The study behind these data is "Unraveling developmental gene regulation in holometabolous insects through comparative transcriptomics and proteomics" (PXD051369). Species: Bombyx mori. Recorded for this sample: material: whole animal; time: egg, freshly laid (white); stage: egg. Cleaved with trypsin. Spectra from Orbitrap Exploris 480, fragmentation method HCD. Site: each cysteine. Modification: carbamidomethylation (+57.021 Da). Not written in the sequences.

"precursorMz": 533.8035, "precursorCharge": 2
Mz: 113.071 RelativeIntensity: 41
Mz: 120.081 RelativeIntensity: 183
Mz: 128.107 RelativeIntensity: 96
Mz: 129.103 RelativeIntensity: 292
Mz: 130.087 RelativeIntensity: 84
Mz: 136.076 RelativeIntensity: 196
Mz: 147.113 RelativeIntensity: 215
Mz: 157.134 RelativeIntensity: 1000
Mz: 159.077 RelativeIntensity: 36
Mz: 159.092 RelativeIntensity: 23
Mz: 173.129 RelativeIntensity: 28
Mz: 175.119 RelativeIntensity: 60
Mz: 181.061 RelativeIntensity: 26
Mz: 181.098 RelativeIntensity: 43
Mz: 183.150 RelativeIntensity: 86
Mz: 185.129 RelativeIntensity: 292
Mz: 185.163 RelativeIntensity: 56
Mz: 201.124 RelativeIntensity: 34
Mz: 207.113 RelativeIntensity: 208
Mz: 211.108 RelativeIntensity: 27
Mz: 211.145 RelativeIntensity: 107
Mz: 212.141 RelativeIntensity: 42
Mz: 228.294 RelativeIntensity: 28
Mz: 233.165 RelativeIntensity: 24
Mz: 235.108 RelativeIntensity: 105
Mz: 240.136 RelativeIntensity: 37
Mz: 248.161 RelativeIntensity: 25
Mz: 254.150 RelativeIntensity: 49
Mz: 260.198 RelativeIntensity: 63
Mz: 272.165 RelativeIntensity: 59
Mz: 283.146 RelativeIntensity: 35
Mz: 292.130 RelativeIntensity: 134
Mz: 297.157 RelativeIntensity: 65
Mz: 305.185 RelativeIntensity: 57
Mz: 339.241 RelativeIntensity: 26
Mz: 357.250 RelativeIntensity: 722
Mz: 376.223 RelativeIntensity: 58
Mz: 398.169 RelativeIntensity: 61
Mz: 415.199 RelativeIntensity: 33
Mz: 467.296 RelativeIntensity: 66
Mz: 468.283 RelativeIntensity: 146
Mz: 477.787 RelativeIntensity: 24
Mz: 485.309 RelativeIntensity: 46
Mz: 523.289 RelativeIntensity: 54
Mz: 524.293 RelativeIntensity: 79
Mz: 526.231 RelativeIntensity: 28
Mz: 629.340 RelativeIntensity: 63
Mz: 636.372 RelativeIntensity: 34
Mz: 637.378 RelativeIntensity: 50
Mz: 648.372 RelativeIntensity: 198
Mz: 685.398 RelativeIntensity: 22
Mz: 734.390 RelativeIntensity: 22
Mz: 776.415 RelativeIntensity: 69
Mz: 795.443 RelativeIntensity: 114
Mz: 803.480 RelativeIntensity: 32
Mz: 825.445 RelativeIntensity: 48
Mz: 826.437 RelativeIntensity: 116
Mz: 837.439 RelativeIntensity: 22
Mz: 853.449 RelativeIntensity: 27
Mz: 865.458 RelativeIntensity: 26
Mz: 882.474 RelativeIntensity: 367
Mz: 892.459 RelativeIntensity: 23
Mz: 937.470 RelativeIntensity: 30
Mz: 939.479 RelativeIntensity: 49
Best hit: ALSFYQPLK
Estimated probability: 0.99
Lower-ranked matches: n/a
Elemental formula: C52H79N11O13
Calculated mass: 1065.5859 Da
Error: +6.1 ppm
Matched intensity: 75%
Backbone bonds with an ion: 7 of 8
Measured neutral mass: 1065.592 Da
Cleavage: one end was not made by the enzyme
Order not shown by the fragments: A1-L2
Matched peaks: 120.08 = imm(F), 129.10 = y1-H2O+, 130.09 = y1-NH3+, 136.08 = imm(Y), 147.11 = y1+, 157.13 = a2+, 173.13 = internal LS-CO, 183.15 = internal PL-CO, 185.13 = b2+, 201.12 = internal LS, 207.11 = internal SF-CO, 211.15 = internal PL, 235.11 = internal SF, 254.15 = b3-H2O+, 260.20 = y2+, 292.13 = internal YQ, 339.24 = y3-H2O+, 357.25 = y3+, 398.17 = internal SFY, 467.30 = y4-H2O+, 468.28 = y4-NH3+, 485.31 = y4+, 526.23 = internal SFYQ, 648.37 = y5+, 795.44 = y6+, 882.47 = y7+